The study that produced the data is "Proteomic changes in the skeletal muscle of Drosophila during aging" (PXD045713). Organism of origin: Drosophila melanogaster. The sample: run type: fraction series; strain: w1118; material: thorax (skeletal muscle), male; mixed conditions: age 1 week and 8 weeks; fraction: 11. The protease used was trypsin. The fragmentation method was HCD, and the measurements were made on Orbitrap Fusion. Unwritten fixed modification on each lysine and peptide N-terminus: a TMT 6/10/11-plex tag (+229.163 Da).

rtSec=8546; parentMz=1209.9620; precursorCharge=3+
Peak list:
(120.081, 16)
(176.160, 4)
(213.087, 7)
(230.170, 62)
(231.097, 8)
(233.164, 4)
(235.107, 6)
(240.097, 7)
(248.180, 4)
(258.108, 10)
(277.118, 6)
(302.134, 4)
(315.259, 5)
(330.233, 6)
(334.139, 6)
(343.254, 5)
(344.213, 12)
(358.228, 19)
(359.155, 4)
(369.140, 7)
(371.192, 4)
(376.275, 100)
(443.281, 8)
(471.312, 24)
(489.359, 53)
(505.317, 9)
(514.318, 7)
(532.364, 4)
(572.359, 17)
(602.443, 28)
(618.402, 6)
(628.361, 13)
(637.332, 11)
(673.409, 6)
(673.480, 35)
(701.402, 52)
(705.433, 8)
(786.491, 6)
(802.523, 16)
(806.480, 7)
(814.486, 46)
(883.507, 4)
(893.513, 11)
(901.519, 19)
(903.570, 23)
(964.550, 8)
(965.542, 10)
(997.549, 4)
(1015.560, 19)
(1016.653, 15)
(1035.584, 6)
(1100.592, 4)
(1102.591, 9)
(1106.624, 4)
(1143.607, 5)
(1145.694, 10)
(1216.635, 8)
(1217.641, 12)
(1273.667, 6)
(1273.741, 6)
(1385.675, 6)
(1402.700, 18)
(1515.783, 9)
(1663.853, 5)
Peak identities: 376.275 [y1+ +K], 489.359 [y2+ +L], 602.443 [y3+ +L], 673.480 [y4+ +A], 802.523 [y5+ +E], 903.570 [y6+ +T], 1016.653 [y7+ +L], 1145.694 [y8+ +E], 358.228 [b1+ +Q], 471.312 [b2+ +I], 572.359 [b3+ +T], 701.402 [b4+ +E], 814.486 [b5+ +L], 901.519 [b6+ +S], 1015.560 [b7+ +N], 1102.591 [b8+ +S], 1216.635 [b9+ +N], 1273.667 [b10+ +G], 1402.700 [b11+ +E], 1515.783 [b12+ +L], 443.281 [y6-H2O++], 883.507 [b6-H2O+], 997.549 [b7-H2O+], 1385.675 [b11-NH3+], 330.233 [a1+], 673.409 [a4+], 786.491 [a5+], 213.087 [internal TE-H2O], 231.097 [internal TE], 240.097 [internal EQ-H2O], 258.108 [internal EQ], 277.118 [internal FE], 302.134 [internal TEA], 334.139 [internal FAD], 359.155 [internal TEQ], 371.192 [internal QEL], 120.081 [imm. F], 230.170 [intact tag], 1217.641 [b9+ isotope]
Hits:
* QITELSNSNGELFADFETEQELTEALLK (firm, 99%)
Modifications: only the fixed ones | Molecular formula: C154[13C]8H257N35[15N]2O56 | Monoisotopic mass: 3626.8609 Da | Precursor error: +0.9 ppm | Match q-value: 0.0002 | Neutral mass: 3626.864 Da | Order taken from the database: F13-Q20